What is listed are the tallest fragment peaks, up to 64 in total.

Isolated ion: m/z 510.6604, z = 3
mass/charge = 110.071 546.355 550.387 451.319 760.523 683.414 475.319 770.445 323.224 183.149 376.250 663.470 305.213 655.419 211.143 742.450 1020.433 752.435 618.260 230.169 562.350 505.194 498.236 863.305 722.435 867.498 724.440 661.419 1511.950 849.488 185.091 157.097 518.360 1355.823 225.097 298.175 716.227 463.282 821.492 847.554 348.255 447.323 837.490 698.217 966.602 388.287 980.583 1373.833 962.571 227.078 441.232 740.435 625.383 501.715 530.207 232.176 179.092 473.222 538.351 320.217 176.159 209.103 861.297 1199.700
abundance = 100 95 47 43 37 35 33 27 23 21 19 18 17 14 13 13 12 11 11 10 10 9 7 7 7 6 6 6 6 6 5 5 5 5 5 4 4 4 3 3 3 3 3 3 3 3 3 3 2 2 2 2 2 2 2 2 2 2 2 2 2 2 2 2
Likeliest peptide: [TMTpro]-AVAHSPLVK[TMTpro]
How sure: near certain, 99%
PTMs: a TMTpro tag on the N-terminus and a TMTpro tag on K9
Matched intensity: 78%
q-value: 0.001
Annotated peaks: 110.071 -> imm. H; 157.097 -> internal SP-28; 183.149 -> internal PL-28; 185.091 -> internal SP; 209.103 -> internal AH; 211.143 -> internal PL; 225.097 -> internal HS; 298.175 -> internal SPL; 305.213 -> cleaved tag; 348.255 -> a1; 376.250 -> b1; 447.323 -> a2; 451.319 -> y1; 475.319 -> b2; 518.360 -> a3; 546.355 -> b3; 550.387 -> y2; 655.419 -> a4; 663.470 -> y3; 683.414 -> b4; 742.450 -> a5; 752.435 -> b5-18; 760.523 -> y4; 770.445 -> b5; 847.554 -> y5; 849.488 -> b6-18; 867.498 -> b6; 962.571 -> b7-18; 966.602 -> y6-18; 980.583 -> b7

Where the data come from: Cleavage enzyme: trypsin. Spectra from Orbitrap Exploris 480. Peaks come from MaxQuant's processed lists, in which most multiply charged fragments are given as 1+.